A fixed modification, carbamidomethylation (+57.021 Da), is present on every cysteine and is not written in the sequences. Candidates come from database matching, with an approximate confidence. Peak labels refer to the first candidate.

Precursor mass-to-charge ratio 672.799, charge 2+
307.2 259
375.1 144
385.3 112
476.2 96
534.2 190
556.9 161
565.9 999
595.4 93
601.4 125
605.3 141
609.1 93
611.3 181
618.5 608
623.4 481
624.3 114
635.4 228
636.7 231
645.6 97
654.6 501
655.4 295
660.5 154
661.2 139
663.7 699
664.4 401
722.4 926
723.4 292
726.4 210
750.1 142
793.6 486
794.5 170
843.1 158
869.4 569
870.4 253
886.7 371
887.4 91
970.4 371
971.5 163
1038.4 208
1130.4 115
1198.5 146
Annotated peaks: 307.2 y2, 534.2 y4, 635.4 y5, 722.4 y6, 869.4 y7, 970.4 y8, 1130.4 y9, 565.9 y9²⁺, 375.1 b3, 476.2 b4, 1038.4 b9, 1198.5 b10, 556.9 y9-H2O²⁺, 605.3 b5-H2O, 623.4 y10²⁺ or b5, 663.7 precursor-H2O²⁺, 723.4 y6 isotope, 870.4 y7 isotope, 971.5 y8 isotope
Potential peptides:
#1 VDCTFSTNICK (prob. 0.99)
PTMs: only the fixed ones
Elemental formula: C55H89N15O20S2
Cleavages seen: 8 of 10
Observed mass: 1343.583 Da

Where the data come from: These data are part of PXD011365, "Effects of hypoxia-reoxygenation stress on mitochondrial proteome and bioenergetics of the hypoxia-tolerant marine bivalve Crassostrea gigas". Sample from Magallana gigas. Digestion: trypsin. Expect fragment mass errors of up to 0.5 m/z.